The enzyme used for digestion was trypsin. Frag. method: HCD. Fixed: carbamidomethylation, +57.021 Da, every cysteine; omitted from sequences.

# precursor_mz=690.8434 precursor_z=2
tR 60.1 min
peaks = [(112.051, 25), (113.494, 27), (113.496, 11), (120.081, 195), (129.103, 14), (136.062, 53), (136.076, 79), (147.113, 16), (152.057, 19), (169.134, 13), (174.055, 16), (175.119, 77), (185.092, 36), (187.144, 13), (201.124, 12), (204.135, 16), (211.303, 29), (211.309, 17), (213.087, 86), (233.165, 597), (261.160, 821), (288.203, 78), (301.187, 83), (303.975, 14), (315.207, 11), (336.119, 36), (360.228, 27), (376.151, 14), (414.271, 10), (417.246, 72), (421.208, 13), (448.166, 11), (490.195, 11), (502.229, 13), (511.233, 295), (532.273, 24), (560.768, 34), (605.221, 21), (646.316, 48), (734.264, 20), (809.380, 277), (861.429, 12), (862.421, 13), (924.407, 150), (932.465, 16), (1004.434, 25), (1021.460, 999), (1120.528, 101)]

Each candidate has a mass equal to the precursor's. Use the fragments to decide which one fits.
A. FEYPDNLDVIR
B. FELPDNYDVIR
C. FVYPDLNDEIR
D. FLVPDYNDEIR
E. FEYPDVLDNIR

Answer: D, FLVPDYNDEIR.

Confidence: confident
Marked peaks: 1021.460 y8, 261.160 b2, 233.165 a2, 511.233 y8++, 809.380 y6, 120.081 Imm-F, 924.407 y7, 1120.528 y9, 213.087 PD internal, 136.076 Imm-Y, 288.203 y2, 175.119 y1, 417.246 y3, 646.316 y5, 185.092 PD-CO internal, 560.768 y9++, 360.228 b3, 1004.434 y8-NH3, 532.273 y4, 605.221 PDYND internal, 734.264 PDYNDE internal, 376.151 PDY internal, 502.229 y8-H2O++, 490.195 PDYN internal